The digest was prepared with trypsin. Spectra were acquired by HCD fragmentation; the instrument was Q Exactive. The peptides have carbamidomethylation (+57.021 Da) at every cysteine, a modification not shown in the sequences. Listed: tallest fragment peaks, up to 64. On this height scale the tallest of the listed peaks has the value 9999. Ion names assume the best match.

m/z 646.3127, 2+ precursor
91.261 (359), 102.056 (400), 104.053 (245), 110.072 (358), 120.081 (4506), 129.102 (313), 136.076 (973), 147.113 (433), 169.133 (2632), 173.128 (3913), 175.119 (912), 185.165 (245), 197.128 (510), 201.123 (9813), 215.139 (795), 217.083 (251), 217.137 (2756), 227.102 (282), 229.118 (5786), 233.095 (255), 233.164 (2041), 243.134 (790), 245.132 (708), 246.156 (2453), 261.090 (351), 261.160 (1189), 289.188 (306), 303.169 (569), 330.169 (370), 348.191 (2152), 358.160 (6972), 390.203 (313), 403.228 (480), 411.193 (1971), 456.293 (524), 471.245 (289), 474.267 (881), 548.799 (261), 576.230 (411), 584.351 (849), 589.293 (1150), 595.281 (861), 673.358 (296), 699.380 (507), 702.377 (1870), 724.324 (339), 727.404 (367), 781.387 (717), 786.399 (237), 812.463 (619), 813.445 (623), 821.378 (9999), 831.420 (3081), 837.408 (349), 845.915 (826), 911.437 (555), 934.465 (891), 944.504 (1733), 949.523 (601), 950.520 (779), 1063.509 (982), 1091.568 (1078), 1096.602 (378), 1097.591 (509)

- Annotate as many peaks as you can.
  - 175.119: y1
- 246.156: y2
- 595.281: y5
- 724.324: y6
- 821.378: y7
- 411.193: y7^2
- 934.465: y8
- 1063.509: y9
- 229.118: b2
- 358.160: b3
- 471.245: b4
- 201.123: a2
- 330.169: a3
- 215.139: internal IE-CO
- 217.083: internal ES
- 227.102: internal PE
- 243.134: internal IE
- 576.230: internal PESFD
- 102.056: immonium E
- 120.081: immonium F

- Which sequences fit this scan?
  #1 DIEIPESFDAR - secure
Further peaks fit a co-eluting peptide: SLFLELDANAAK [z=2] - y1 147.113, y3 289.188, b3 348.191, y4 403.228, y5 474.267, y6 589.293, y7 702.377, y8 831.420, y9 944.504, y10 1091.568